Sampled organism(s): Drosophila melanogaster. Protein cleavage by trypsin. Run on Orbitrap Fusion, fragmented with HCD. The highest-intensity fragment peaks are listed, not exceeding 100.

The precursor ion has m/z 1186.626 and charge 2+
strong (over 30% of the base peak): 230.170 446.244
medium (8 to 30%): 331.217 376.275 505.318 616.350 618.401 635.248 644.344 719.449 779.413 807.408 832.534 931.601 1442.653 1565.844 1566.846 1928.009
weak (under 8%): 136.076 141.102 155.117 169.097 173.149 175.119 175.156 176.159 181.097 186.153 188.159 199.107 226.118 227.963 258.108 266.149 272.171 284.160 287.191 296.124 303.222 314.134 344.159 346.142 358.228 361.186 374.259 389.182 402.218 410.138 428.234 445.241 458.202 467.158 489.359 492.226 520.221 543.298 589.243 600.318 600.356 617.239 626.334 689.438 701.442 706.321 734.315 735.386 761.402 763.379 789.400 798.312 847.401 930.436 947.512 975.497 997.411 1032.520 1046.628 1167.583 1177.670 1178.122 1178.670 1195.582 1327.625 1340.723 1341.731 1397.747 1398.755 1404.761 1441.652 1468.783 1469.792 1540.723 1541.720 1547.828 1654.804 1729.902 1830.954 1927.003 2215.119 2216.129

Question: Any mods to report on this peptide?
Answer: Yes, specifically a TMT 6/10/11-plex tag on the N-terminus and a TMT 6/10/11-plex tag on K17.

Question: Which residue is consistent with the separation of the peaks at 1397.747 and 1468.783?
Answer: The two peaks differ by 71.036; this matches alanine (A), residue mass 71.037.

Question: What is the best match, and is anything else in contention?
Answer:
#1 (tmt)-TDPTYPAGYMDVITLEK(tmt) - 0.99

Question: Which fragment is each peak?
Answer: imm Y at 136.076, int(PA-28) at 141.102, int(PA) at 169.097, int(PT-18) at 181.097, int(PT) at 199.107, int(PAG) at 226.118, whole tag at 230.170, int(DPT-18) at 296.124, a1 at 303.222, int(DPT) at 314.134, b1 at 331.217, int(MDV) at 346.142, y1 at 376.275, int(YPAG) at 389.182, int(YMD) at 410.138, b2-18 at 428.234, b2 at 446.244, int(GYMD) at 467.158, y2 at 505.318, int(PAGYM) at 520.221, b3 at 543.298, a4 at 616.350, y3 at 618.401, b4-18 at 626.334, int(PAGYMD) at 635.248, b4 at 644.344, y4-18 at 701.442, y4 at 719.449, a5 at 779.413, b5-18 at 789.400, b5 at 807.408, y5 at 832.534, y6 at 931.601, b7 at 975.497, b8 at 1032.520, y7 at 1046.628, a9 at 1167.583, y8 at 1177.670, prec-17(2+) at 1178.122, y8 iso1 at 1178.670, b9 at 1195.582, y9 at 1340.723, y9 iso1 at 1341.731, y10 at 1397.747, b11 at 1441.652, b11 iso1 at 1442.653, y11 at 1468.783, y11 iso1 at 1469.792, b12 at 1540.723, y12-18 at 1547.828, y12 at 1565.844, y12 iso1 at 1566.846, y15 at 1927.003

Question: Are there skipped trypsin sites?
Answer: Count: 0.

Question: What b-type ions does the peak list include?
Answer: b1, b2, b3, b4, b5, b7, b8, b9, b11 and b12.

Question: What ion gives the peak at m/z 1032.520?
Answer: m/z: 1032.520 | Ion: b8 | Description: the first 8 residues (TDPTYPAG), charge 1+

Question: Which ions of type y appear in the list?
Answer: y1, y2, y3, y4, y5, y6, y7, y8, y9, y10, y11, y12 and y15.